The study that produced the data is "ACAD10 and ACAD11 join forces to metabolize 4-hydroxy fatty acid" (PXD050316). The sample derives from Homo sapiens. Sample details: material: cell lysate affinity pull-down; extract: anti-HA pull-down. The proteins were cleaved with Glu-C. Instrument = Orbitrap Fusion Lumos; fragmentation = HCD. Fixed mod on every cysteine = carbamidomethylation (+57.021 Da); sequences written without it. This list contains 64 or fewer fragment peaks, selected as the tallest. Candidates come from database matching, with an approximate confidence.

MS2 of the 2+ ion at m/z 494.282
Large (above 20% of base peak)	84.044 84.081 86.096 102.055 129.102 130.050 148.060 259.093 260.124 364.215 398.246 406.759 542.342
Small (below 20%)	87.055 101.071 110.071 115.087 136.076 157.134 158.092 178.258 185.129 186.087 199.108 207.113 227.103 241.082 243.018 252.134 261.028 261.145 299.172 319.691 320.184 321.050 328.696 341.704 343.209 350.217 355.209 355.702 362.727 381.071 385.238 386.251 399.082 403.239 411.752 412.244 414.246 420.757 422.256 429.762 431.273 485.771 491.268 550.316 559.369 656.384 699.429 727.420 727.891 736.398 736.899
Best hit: RVSAKNALE
Confidence: 0.99
Molecular formula: C41H74N14O14 | Bonds covered: 6 of 8 | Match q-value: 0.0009 | From protein: Heat shock 70 kDa protein 1A (HSPA1A, P0DMV8) | Location: 535-543 | Protein's organism: Homo sapiens | Neutral mass: 986.549 Da
Peak assignments: y1 (148.060), imm(K-NH3) (84.081), b7++ (364.215), imm(E) (102.055), imm(E-H2O) (84.044), imm(L/I) (86.096), b5 (542.342), y1-H2O (130.050), b8-NH3++ (412.244), b8++ (420.757), b7 (727.420), y2 (261.145), b6-H2O++ (319.691), b7-NH3++ (355.702), a7 (699.429), b6 (656.384), b4 (414.246), b6++ (328.696), parent-NH3++ (485.771), imm(N) (87.055), b6-NH3++ (320.184), internal NAL (299.172), b7-H2O++ (355.209), b3 (343.209), a4 (386.251), b8-H2O++ (411.752)